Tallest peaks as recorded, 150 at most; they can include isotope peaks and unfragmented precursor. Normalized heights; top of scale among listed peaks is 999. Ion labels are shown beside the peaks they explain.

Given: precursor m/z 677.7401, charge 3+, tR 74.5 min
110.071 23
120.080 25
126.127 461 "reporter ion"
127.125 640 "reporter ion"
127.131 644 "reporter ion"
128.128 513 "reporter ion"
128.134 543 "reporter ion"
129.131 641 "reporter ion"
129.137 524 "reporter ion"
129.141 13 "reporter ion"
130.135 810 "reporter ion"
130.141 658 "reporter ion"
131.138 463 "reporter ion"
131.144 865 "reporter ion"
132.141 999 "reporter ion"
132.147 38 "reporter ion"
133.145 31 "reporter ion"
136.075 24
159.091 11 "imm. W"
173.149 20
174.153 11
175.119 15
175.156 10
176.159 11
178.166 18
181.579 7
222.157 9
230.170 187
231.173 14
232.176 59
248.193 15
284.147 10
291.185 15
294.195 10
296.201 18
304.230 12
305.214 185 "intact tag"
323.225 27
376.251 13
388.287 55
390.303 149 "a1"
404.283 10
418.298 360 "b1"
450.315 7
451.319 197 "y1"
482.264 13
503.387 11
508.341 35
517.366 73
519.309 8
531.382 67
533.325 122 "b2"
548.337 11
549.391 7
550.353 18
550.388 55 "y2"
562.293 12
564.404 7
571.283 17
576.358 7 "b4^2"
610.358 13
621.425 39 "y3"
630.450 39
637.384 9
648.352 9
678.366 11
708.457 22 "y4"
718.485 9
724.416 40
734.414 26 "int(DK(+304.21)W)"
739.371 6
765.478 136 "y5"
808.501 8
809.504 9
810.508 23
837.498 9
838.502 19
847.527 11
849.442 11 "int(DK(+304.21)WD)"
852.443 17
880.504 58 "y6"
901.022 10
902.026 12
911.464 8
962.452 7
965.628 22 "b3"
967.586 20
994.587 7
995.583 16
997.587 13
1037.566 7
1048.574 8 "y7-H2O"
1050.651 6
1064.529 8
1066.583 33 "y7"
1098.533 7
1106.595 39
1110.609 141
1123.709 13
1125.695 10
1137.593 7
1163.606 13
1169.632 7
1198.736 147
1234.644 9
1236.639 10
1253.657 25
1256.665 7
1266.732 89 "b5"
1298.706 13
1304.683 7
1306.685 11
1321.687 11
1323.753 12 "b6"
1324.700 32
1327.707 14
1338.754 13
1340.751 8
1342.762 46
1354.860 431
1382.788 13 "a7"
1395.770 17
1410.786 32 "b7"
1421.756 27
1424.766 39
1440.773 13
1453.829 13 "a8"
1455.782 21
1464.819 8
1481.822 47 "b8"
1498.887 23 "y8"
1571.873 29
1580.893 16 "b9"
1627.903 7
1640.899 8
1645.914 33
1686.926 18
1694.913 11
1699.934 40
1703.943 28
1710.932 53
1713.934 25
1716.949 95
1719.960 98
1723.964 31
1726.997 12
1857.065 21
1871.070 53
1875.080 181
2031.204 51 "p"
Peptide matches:
- (+304.21)-IDK(+304.21)WDGSAVK(+304.21) (prob. 0.99)
Modified residues: a TMTpro tag on the N-terminus, a TMTpro tag on K3 and a TMTpro tag on K10 | Chemical formula: C74[13C]21H154N16[15N]6O25 | Protein match: Signal peptidase complex subunit 2 (Spcs2, Q9CYN2) | Location: 48-57 | Species: Mus musculus

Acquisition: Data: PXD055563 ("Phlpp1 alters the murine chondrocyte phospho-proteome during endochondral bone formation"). Organism: Mus musculus. Experimental condition: material: chondrocytes; extract: total protein (unenriched); fraction: 01. Enzyme: trypsin. The experiment used Orbitrap Fusion Lumos as its mass spectrometer.